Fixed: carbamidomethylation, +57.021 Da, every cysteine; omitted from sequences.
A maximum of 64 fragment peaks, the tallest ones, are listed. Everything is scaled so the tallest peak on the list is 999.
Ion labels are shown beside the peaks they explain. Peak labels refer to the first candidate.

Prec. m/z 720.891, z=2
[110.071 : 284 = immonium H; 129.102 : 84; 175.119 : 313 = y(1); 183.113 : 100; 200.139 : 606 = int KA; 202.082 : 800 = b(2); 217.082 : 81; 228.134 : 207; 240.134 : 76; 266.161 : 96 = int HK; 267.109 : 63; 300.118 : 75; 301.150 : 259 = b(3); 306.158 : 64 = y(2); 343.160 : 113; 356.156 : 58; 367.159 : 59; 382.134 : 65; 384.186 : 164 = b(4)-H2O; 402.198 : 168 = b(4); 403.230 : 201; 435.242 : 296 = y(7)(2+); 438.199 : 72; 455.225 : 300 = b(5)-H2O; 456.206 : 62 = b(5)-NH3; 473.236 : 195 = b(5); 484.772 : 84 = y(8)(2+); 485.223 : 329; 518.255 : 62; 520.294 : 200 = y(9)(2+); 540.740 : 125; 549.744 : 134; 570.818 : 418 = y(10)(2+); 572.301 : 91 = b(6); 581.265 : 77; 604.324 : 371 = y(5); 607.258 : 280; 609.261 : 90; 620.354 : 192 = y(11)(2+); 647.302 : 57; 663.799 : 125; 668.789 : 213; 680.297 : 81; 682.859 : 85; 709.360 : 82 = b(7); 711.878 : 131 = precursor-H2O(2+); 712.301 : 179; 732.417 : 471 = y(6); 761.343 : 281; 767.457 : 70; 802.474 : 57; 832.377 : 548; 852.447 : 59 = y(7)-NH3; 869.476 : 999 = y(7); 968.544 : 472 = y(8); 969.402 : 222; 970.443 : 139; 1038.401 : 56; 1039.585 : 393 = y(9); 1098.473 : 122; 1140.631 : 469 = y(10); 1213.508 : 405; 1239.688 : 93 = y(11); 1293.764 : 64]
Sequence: SNVTAVHKANIMR [near certain]
Chemical formula: C60H105N21O18S
Share of listed intensity explained: 62%
Backbone bonds with an ion: 9 of 12
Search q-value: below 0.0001
Observed mass: 1439.767 Da
Residues the ladder does not order: S1-N2, A9-I11
Looks chimeric with: NIDEHANEDVER (2+), giving b(2) 228.134, b(3) 343.160, y(3) 403.230, y(4) 518.255, b(5) 609.261, y(5) 647.302, b(6) 680.297, y(6) 761.343, y(7) 832.377, y(9) 1098.473, y(10) 1213.508

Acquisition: Organisms in this study: Homo sapiens and Mus musculus. The proteins had been digested by trypsin. Acquisition was done on Q Exactive.